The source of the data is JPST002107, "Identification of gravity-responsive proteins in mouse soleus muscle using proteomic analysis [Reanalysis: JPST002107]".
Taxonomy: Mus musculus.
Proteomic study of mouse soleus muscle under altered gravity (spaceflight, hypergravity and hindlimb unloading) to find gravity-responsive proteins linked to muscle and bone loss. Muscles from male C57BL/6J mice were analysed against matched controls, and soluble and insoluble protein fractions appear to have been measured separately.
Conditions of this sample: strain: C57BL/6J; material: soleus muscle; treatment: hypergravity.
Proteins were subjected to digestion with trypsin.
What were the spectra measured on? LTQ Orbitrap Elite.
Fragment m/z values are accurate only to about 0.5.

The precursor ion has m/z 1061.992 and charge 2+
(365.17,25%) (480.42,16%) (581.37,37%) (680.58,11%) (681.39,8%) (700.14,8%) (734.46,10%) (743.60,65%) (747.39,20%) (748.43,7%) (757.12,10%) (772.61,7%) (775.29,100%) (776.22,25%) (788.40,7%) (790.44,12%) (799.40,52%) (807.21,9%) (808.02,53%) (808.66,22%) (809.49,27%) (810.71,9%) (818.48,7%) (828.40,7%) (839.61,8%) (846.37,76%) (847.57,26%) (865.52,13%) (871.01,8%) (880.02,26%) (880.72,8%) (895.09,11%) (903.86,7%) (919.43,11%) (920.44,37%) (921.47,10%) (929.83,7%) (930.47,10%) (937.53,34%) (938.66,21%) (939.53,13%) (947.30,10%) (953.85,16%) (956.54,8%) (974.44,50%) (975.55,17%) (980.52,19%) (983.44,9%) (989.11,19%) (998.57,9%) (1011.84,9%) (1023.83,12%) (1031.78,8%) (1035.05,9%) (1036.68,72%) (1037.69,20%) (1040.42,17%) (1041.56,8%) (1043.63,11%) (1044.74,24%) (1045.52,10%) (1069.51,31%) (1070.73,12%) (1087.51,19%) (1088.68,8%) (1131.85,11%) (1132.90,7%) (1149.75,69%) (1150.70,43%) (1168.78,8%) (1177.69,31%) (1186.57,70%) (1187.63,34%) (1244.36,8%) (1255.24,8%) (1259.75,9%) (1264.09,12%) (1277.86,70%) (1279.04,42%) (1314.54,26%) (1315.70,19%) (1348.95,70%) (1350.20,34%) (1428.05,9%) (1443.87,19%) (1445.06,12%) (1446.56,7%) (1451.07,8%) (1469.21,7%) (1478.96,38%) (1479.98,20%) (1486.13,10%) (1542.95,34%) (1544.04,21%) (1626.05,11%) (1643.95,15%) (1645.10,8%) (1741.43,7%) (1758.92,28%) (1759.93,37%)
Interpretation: C[+39.9949]SYDEHAKLVQEVTDFAK, probability 0.70 or something else, probability 0.30
Peak identities: 365.17 y(3) | 480.42 y(4) | 581.37 y(5) | 680.58 y(6) | 743.60 y(13)^2 | 747.39 a(6) | 775.29 b(6) | 776.22 b(6)+i | 808.02 y(14)^2 | 809.49 y(7) | 818.48 a(7) | 828.40 b(7)-18 | 846.37 b(7) | 847.57 b(7)+i | 865.52 y(15)^2 | 871.01 b(15)-18^2 | 880.02 b(15)^2 | 937.53 y(8) | 938.66 y(8)+i | 947.30 y(16)^2 | 956.54 b(8)-18 | 974.44 b(8) | 975.55 b(8)+i | 989.11 b(17)^2 | 1036.68 y(9) | 1037.69 y(9)+i | 1069.51 b(9)-18 | 1087.51 b(9) | 1088.68 b(9)+i | 1149.75 y(10) | 1150.70 y(10)+i | 1186.57 b(10) | 1187.63 b(10)+i | 1259.75 y(11)-18 | 1277.86 y(11) | 1279.04 y(11)+i | 1314.54 b(11) | 1315.70 b(11)+i | 1348.95 y(12) | 1643.95 b(14) | 1645.10 b(14)+i | 1758.92 b(15) | 1759.93 b(15)+i